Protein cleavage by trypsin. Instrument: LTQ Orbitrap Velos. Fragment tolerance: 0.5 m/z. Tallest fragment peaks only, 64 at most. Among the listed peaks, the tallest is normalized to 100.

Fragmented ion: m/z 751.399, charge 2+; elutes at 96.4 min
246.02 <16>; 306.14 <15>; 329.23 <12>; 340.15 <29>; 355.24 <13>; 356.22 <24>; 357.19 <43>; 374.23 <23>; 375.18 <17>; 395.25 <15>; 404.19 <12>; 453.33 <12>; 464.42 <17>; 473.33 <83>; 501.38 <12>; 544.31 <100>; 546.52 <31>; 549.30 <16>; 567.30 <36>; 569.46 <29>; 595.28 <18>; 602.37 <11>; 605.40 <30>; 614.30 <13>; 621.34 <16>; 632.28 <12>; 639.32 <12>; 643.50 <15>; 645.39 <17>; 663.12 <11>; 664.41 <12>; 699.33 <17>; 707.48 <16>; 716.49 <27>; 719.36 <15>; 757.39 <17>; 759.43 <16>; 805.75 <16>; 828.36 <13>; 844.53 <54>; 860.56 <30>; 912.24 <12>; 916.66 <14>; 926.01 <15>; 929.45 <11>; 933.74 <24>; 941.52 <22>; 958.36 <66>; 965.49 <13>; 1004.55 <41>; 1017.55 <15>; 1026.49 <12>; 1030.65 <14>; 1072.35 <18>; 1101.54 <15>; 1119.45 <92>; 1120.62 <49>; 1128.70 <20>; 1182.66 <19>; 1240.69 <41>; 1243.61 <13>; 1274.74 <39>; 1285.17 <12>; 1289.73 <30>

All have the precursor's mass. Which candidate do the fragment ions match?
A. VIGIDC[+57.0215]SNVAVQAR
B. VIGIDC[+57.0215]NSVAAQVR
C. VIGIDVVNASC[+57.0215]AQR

Select A (VIGIDC[+57.0215]SNVAVQAR). b and y ions matched: 13 for A, 9 for B and 8 for C.

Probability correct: 0.99
Peak identities: y5 = 544.31 | y10 = 1119.45 | y4 = 473.33 | b9 = 958.36 | y8 = 844.53 | y10 iso1 = 1120.62 | y3-NH3 = 357.19 | y9 = 1004.55 | y12 = 1289.73 | y3-H2O = 356.22 | y3 = 374.23 | b9-NH3 = 941.52 | b11 = 1128.70 | y12^2 = 645.39 | y7 = 757.39 | y10-H2O = 1101.54 | y6 = 643.50 | a4 = 355.24